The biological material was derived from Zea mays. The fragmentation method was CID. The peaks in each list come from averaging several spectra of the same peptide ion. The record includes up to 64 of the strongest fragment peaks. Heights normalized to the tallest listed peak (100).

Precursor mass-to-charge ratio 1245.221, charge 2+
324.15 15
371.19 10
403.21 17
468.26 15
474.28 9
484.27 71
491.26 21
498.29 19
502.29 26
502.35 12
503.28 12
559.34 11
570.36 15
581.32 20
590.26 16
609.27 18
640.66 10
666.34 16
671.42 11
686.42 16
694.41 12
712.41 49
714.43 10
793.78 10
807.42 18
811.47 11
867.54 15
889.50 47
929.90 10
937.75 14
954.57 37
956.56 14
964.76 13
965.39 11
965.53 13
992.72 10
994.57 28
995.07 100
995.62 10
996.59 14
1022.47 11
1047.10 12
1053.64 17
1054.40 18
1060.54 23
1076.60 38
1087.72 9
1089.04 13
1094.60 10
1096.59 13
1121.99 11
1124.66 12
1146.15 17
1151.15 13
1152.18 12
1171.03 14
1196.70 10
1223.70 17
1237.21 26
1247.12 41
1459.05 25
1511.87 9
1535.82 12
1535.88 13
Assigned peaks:
| m/z | ion |
|---|---|
| 474.28 | a5 |
| 484.27 | b5-H2O |
| 502.29 | b5 |
| 503.28 | b5 M+1 |
| 581.32 | b6-H2O |
| 671.42 | y7 |
| 694.41 | b7-H2O |
| 712.41 | b7 |
| 867.54 | y9 |
| 889.50 | y19^2 |
| 954.57 | y10 |
| 994.57 | y21^2 |
| 1053.64 | y11 |
| 1076.60 | b11-H2O |
| 1094.60 | b11 |
| 1124.66 | y12 |
| 1151.15 | y24^2 |
| 1535.88 | b16 |
Plausible peptides: {"TSVLTPLPAVDSLAAVSPVLALAGAR": "90%"}
PTMs: none; Formula: C112H193N29O34; Order not shown by the fragments: T1-S2, V3-T5, P6-L7, P8-D11, S12-A14, P18-V19, L20-R26